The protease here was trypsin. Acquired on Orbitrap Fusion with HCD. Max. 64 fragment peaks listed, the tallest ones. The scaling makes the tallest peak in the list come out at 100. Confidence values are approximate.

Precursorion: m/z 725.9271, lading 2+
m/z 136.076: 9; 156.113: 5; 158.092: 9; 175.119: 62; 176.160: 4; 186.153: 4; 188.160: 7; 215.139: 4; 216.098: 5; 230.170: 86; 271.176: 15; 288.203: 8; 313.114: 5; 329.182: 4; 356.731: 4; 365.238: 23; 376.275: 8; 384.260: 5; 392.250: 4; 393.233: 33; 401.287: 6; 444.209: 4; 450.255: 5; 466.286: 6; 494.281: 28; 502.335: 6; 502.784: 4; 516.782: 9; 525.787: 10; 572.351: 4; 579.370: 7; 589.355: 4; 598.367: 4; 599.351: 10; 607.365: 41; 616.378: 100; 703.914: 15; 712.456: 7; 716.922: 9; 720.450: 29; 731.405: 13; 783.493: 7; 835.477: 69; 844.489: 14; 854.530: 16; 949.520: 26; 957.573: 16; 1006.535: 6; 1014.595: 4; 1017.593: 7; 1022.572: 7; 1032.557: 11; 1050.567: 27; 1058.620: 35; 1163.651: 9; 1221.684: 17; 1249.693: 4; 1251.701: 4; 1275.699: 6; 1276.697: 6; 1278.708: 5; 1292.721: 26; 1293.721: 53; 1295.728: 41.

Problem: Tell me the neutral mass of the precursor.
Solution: The calculation (m/z − 1.00728) × 2 returns 1449.840 Da.

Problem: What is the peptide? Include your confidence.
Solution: (+229.16)-YTLLDNTLLR
Certainty: high, 99%

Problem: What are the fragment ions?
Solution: 175.119 (y(1)) | 288.203 (y(2)) | 401.287 (y(3)) | 502.335 (y(4)) | 616.378 (y(5)) | 731.405 (y(6)) | 844.489 (y(7)) | 957.573 (y(8)) | 1058.620 (y(9)) | 393.233 (b(1)) | 494.281 (b(2)) | 607.365 (b(3)) | 720.450 (b(4)) | 835.477 (b(5)) | 949.520 (b(6)) | 1050.567 (b(7)) | 1163.651 (b(8)) | 158.092 (y(1)-NH3) | 271.176 (y(2)-NH3) | 384.260 (y(3)-NH3) | 598.367 (y(5)-H2O) | 599.351 (y(5)-NH3) | 589.355 (b(3)-H2O) | 1032.557 (b(7)-H2O) | 365.238 (a(1)) | 466.286 (a(2)) | 579.370 (a(3)) | 1022.572 (a(7)) | 716.922 (p-H2O(2+)) | 215.139 (internal TL) | 216.098 (internal NT) | 329.182 (internal NTL) | 444.209 (internal LDNT) | 136.076 (immonium Y) | 230.170 (tag ion)